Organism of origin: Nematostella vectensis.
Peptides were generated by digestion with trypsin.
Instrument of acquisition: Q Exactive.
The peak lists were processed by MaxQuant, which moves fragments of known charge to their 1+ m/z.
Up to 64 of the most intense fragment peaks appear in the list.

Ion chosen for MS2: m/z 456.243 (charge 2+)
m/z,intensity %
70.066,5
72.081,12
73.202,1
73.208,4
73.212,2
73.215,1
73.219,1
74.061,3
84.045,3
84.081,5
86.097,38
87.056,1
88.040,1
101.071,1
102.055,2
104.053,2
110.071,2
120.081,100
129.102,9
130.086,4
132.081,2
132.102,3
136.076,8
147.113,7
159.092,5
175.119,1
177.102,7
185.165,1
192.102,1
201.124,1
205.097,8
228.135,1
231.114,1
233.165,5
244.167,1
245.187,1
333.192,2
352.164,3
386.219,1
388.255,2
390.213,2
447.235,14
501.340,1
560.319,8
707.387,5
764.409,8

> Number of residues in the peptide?
Its length is 8 residues.

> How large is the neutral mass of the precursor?
910.471 Da, which is the difference m/z − 1.00728 multiplied by 2.

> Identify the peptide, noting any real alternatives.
{"FGFIGGWK": "high, 99%"}

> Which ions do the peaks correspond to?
[(84.081, "immonium K-NH3"), (86.097, "immonium L/I"), (120.081, "immonium F"), (129.102, "y1-H2O"), (130.086, "y1-NH3"), (147.113, "y1"), (159.092, "immonium W"), (177.102, "a2"), (205.097, "b2"), (228.135, "int IGG"), (333.192, "y2"), (352.164, "b3"), (390.213, "y3"), (447.235, "y4"), (560.319, "y5"), (707.387, "y6"), (764.409, "y7")]

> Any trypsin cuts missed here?
There are none.